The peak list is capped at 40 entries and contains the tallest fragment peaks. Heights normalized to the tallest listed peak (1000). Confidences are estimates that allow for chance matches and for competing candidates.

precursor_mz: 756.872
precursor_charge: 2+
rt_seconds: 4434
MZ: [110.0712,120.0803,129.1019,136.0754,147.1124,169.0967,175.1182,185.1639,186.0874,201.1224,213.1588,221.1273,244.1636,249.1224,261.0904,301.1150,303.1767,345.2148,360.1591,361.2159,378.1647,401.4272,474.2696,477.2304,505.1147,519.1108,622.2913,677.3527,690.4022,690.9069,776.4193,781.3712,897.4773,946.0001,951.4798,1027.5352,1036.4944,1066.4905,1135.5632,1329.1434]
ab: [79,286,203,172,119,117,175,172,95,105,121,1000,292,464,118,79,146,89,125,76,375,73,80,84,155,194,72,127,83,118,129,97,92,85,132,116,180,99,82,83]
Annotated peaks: [(120.0803, "immonium F"), (129.1019, "y1-18"), (147.1124, "y1"), (186.0874, "int(GQ)"), (221.1273, "a2"), (244.1636, "y2"), (249.1224, "b2"), (261.0904, "int(ME)"), (345.2148, "y3"), (360.1591, "b3-18"), (378.1647, "b3"), (474.2696, "y4-18"), (477.2304, "b4"), (677.3527, "y6"), (776.4193, "y7"), (1036.4944, "y9"), (1135.5632, "y10")]
Peptide call: TFEVMEVGQFTPK
Estimated confidence: confident
Elemental formula: C69H105N15O21S
Explained intensity: 59%
Protein match: Elongation factor 4 (lepA, A0A0K2GGF0)
Species: Nitrospira moscoviensis
Residues whose order the peaks leave open: T1-F2, M5-E6, G8-F10

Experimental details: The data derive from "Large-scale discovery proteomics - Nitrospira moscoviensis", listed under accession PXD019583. Sample organism: Nitrospira moscoviensis. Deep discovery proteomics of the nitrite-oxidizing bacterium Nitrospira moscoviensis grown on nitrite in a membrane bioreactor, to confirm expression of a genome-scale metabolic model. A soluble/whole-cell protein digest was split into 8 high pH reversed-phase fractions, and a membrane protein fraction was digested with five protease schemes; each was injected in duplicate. Conditions of this sample: run type: fraction series; strain: M-1; genome: NZ_CP011801.1; material: cells; medium: NOB mineral salts medium with nitrite; setting: membrane bioreactor, steady state; extract: soluble protein fraction, high pH reversed-phase fractionated; fraction: high pH fraction 8. Digestion of the proteins employed trypsin. The instrument in this experiment was Q Exactive.